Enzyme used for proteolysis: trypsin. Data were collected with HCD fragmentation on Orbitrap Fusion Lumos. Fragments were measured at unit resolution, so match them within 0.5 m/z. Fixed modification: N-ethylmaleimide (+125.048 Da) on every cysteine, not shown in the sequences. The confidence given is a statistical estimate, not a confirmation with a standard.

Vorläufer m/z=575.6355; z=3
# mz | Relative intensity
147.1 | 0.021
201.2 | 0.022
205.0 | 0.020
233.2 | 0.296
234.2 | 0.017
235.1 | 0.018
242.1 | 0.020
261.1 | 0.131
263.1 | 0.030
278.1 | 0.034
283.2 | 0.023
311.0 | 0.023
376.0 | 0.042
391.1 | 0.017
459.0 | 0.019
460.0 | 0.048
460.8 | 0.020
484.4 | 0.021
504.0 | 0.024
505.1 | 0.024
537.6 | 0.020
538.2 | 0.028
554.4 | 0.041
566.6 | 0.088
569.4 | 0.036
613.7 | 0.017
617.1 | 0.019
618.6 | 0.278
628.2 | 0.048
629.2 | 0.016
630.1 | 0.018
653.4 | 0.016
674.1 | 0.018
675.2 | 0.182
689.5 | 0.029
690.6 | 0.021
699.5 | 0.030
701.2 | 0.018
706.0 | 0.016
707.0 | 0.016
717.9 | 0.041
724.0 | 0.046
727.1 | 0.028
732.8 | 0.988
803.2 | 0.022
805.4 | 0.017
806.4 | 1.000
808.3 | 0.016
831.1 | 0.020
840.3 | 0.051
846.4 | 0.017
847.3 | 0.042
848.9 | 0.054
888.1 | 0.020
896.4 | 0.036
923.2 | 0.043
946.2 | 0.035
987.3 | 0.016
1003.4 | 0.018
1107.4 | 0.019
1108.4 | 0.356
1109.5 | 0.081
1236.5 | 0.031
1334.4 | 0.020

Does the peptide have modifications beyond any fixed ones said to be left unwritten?
Nope.

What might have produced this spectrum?
- IFDIKPDYDLNIMK | 99%

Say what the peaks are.
147.1 → y(1)
233.2 → a(2)
261.1 → b(2)
278.1 → y(2)
376.0 → b(3)
554.4 → b(9)++
618.6 → y(10)++
675.2 → y(11)++
732.8 → y(12)++
806.4 → y(13)++
896.4 → y(7)
1108.4 → y(9)
1109.5 → y(9) isotope
1236.5 → y(10)

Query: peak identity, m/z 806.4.
m/z 806.4 represents y(13)++, namely the last 13 residues (FDIKPDYDLNIMK), charge 2+.

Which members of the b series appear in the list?
b2, b3 and b9.